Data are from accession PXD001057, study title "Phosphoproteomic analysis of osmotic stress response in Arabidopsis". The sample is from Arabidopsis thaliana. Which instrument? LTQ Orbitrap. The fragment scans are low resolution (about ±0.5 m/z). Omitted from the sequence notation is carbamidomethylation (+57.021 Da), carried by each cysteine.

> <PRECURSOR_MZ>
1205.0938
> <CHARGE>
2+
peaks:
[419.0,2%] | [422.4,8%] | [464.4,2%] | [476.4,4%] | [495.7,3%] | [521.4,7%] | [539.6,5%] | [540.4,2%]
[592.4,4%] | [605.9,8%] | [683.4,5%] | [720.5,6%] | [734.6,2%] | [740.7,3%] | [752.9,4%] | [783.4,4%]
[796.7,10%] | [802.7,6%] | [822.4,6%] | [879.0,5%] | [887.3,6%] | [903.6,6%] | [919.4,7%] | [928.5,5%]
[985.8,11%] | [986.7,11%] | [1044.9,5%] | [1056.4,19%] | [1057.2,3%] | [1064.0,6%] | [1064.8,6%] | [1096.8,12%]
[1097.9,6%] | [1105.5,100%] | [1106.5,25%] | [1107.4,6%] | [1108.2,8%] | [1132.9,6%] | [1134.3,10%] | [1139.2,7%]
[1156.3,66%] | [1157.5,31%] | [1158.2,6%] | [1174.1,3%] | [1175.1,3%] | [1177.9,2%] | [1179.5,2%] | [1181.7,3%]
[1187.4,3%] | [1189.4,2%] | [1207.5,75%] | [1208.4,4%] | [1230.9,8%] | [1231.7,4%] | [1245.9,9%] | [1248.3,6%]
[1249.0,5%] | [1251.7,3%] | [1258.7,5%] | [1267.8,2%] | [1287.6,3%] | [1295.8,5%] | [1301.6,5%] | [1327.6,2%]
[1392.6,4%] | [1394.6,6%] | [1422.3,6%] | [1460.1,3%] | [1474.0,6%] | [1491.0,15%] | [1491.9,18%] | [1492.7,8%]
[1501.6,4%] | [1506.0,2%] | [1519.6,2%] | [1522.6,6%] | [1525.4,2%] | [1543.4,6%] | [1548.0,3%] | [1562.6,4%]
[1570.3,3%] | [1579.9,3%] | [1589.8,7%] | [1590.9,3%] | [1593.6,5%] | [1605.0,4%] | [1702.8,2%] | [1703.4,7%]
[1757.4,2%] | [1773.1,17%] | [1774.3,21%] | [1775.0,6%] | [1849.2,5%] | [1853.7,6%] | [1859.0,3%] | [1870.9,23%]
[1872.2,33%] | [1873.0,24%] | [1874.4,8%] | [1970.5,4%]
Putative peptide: TVPAAVPAIVFLSGGQS(+79.97)EEEATR (prob. 0.50) / TVPAAVPAIVFLS(+79.97)GGQSEEEATR (prob. 0.45)
Localization is not certain.
Marked peaks (first sequence):
b5-18	422.4
y4	476.4
b6	539.6
y6	734.6
y18^2	985.8
y21-98^2	1056.4
y21^2	1105.5
y11-98	1132.9
precursor-98^2	1156.3
y11	1230.9
y12-98	1245.9
b13-18	1249.0
y13	1491.0
y14-98	1491.9
y14-98 iso1	1492.7
y17-98	1773.1
y16	1774.3
y17	1870.9
y18-98	1872.2
y18-98 iso1	1873.0